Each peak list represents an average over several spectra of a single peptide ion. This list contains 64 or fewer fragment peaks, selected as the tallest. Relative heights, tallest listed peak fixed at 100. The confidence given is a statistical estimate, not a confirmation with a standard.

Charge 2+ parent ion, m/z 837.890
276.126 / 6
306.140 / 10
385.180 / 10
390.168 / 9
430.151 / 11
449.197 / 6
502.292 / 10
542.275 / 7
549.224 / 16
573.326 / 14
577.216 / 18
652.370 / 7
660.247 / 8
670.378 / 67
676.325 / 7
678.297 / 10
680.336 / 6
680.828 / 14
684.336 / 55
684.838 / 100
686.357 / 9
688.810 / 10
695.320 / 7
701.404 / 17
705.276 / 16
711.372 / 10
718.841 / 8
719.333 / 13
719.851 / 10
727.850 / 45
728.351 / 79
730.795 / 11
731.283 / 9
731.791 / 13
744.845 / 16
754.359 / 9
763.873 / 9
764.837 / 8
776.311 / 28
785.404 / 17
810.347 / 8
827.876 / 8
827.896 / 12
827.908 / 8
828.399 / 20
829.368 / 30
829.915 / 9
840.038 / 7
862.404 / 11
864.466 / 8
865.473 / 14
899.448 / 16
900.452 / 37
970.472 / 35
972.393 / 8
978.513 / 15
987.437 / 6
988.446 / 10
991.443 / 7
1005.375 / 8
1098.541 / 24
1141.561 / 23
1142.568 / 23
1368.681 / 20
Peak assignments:
- 670.378: y6
- 970.472: y9
- 829.368: precursor-NH3²⁺
- 776.311: b8
- 1098.541: y10
- 577.216: b6
- 785.404: y7
- 899.448: y8
- 744.845: y14²⁺
- 705.276: b7
- 549.224: a6
- 573.326: y5
- 430.151: b5
- 390.168: int. GGFQ
- 1005.375: b10
- 652.370: y6-H2O
Peptide call: DAEGGFQANDPGDLLR
Confidence: secure
Formula: C70H107N21O27 | Share of listed intensity explained: 30% | Residues whose order the peaks leave open: D1-A2, E3-G5, G12-R16

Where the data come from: The specimen is from Zea mays. Precursors were fragmented using CID.